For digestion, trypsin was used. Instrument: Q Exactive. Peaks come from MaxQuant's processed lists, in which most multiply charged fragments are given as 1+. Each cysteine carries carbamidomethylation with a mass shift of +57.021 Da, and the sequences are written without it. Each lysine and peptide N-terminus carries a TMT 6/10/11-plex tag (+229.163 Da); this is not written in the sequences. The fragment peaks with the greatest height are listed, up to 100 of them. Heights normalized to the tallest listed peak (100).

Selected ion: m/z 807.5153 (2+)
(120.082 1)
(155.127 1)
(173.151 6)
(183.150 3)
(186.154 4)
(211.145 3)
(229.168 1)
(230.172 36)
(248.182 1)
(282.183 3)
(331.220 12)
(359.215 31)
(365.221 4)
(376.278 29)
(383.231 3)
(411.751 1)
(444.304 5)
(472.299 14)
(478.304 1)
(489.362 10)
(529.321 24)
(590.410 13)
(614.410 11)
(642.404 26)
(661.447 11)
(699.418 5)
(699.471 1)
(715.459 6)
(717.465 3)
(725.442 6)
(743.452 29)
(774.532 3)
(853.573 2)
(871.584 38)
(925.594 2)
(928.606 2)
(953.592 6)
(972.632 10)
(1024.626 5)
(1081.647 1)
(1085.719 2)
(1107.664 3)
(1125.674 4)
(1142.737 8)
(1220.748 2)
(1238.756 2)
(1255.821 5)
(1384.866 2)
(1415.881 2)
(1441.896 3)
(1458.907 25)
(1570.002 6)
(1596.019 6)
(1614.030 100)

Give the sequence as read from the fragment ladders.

Precursor (2+) at m/z 807.5153: neutral mass 1613.016 Da.

y-ion ladder, read starting at the C-terminus, from H2O plus a proton (19.018):
y1 376.278: +357.260 = K(+229.16)
y2 489.362: +113.084 = L/I
y3 590.410: +101.048 = T
y4 661.447: +71.037 = A
y5 774.532: +113.085 = L/I
y6 871.584: +97.052 = P
y7 972.632: +101.048 = T
y8 1085.719: +113.087 = L/I
y9 1142.737: +57.018 = G
y10 1255.821: +113.084 = L/I
Between the last y ion and the whole peptide (MH+): 358.20 = E with the terminal +229.16

b fragments, read from the N-terminus, starting with one proton (1.007):
b1 359.215: +358.208 = E with the terminal +229.16
b2 472.299: +113.084 = L/I
b3 529.321: +57.022 = G
b4 642.404: +113.083 = L/I
b5 743.452: +101.048 = T
b7 953.592: +210.140 = perhaps L/I + P (order unknown)
b8 1024.626: +71.034 = A
b9 1125.674: +101.048 = T
b10 1238.756: +113.082 = L/I
From the final b ion to the whole peptide (MH+ minus water): 357.26 = K(+229.16)

The spectrum is assigned to ELGLTPLATIK, calculated mass 1613.017 Da. The steps do not tell L from I, so the letters chosen there are not shown by the ladders.

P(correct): 0.99
Ions assigned: 376.278 (y1), 489.362 (y2), 590.410 (y3), 661.447 (y4), 774.532 (y5), 871.584 (y6), 972.632 (y7), 1085.719 (y8), 1142.737 (y9), 1255.821 (y10), 359.215 (b1), 472.299 (b2), 529.321 (b3), 642.404 (b4), 743.452 (b5), 953.592 (b7), 1024.626 (b8), 1125.674 (b9), 1238.756 (b10), 853.573 (y6-18), 478.304 (y7-17^2+), 725.442 (b5-18), 1107.664 (b9-18), 1220.748 (b10-18), 331.220 (a1), 444.304 (a2), 614.410 (a4), 715.459 (a5), 925.594 (a7), 1614.030 (precursor), 183.150 (internal-PL-28), 211.145 (internal-PL), 282.183 (internal-PLA), 383.231 (internal-TPLA), 230.172 (whole tag)